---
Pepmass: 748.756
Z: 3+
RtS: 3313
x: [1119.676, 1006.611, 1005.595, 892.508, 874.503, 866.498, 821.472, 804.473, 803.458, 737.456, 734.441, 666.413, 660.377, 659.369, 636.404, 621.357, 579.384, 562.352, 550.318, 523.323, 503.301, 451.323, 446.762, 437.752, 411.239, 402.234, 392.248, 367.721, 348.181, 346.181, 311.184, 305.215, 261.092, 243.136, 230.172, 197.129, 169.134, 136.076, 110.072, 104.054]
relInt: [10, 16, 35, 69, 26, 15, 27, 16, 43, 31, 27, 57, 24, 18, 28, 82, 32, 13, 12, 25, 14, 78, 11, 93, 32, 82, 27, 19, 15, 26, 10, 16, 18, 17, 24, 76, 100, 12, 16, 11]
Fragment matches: y1 (451.32) | y2 (579.38) | y3 (666.41) | y4 (737.46) | y5 (866.50) | b3 (550.32) | b4 (621.36) | b5 (734.44) | b6 (821.47) | b7 (892.51) | b8 (1005.60) | y2-NH3 (562.35) | b6-H2O (803.46) | b7-H2O (874.50) | int LE (243.14) | int EM (261.09) | imm M (104.05) | intact tag (305.22)
Peptide candidates:
1) [TMTpro]-GTSALSALLEMEASQK[TMTpro]	99%
PTMs: a TMTpro tag on the N-terminus and a TMTpro tag on K16 | Elemental formula: C84[13C]14H168N20[15N]4O32S | Calculated monoisotopic mass: 2243.2328 Da | Share of listed intensity explained: 47% | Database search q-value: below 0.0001 | Source protein: GATOR1 complex protein DEPDC5 (Depdc5, P61460) | Location: 1027-1042 | Observed mass: 2243.246 Da

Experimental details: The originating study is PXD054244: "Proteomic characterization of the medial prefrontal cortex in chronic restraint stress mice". The sample under study is from Mus musculus. Recorded for this sample: material: medial prefrontal cortex. Protease for the digest: trypsin. Spectra from Orbitrap Fusion Lumos.